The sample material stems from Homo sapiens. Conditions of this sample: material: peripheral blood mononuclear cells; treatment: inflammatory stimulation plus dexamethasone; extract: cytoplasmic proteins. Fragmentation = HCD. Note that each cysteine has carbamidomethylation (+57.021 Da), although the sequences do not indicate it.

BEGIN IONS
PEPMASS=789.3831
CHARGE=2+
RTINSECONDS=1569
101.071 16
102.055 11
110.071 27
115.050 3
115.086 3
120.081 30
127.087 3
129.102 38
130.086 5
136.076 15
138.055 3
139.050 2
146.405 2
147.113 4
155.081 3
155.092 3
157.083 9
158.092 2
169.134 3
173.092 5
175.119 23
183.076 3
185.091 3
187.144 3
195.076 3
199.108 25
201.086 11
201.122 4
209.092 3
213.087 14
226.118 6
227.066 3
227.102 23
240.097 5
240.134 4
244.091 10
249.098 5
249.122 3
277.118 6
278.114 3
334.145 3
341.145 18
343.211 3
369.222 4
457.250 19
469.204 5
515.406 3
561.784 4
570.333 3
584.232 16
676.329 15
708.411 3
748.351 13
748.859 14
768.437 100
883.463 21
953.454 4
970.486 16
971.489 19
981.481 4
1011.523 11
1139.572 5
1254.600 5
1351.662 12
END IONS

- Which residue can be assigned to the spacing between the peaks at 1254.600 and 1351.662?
  The difference is 97.062, which corresponds to proline (P), residue mass 97.053.

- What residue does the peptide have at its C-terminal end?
  Arginine, R.

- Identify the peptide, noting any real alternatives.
  #1 PEPDQQDPTLGGPAR, confident, 99%

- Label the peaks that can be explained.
  768.44 y8+ | 199.11 a2+ | 227.10 b2+ | 175.12 y1+ | 883.46 y9+ | 457.25 y5+ | 341.15 int PDQ | 101.07 imm Q | 584.23 int PDQQD | 676.33 y13++ | 213.09 int PD | 1351.66 y13+ | 102.06 imm E | 1011.52 y10+ | 244.09 int DQ | 226.12 int GPA | 1139.57 y11+ | 1254.60 y12+ | 469.20 int PDQQ | 561.78 y11-NH3++ | 209.09 b2-H2O+ | 570.33 y6+ | 185.09 int PD-CO | 115.05 int GG | 155.08 int GP | 343.21 y3+ | 127.09 int GP-CO | 158.09 y1-NH3+

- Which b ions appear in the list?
  b2.

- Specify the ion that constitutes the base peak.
  The peak at m/z 768.437 belongs to y8+, i.e. the last 8 residues (PTLGGPAR), charge 1+.

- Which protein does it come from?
  Signaling threshold-regulating transmembrane adapter 1 (SIT1, Q9Y3P8), residues 105 to 119.

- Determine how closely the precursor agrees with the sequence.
  Error in ppm: +2.2 (calculated m/z 789.3814).